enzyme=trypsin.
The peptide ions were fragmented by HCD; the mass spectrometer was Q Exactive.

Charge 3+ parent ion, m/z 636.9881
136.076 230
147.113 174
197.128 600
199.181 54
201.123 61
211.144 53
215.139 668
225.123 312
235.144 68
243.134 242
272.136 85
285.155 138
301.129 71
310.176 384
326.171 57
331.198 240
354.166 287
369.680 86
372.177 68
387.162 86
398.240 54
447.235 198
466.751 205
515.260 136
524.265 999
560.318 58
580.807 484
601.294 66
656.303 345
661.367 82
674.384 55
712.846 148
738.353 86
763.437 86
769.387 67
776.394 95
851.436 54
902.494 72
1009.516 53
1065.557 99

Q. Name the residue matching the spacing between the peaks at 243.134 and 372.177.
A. The gap amounts to 129.043; the matching residue is glutamate (E) at residue mass 129.043.

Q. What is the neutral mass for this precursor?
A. From (m/z − 1.00728) × 3 we get 1907.942 Da.

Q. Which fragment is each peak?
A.
147.113 → y1+
310.176 → y2+
447.235 → y3+
560.318 → y4+
661.367 → y5+
776.394 → y6+
466.751 → y7++
524.265 → y8++
580.807 → y9++
656.303 → y10++
712.846 → y11++
769.387 → y12++
243.134 → b2+
372.177 → b3+
515.260 → y8-H2O++
225.123 → b2-H2O+
354.166 → b3-H2O+
215.139 → a2+
272.136 → internal DR
301.129 → internal HY
387.162 → internal DRD
136.076 → immonium Y

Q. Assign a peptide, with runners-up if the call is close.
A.
1) ELELLC(triox)LDRDTLHYK, fairly confident

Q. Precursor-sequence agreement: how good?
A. Error in ppm: +6.6 (calculated m/z 636.9839).

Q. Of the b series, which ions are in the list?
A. b2 and b3.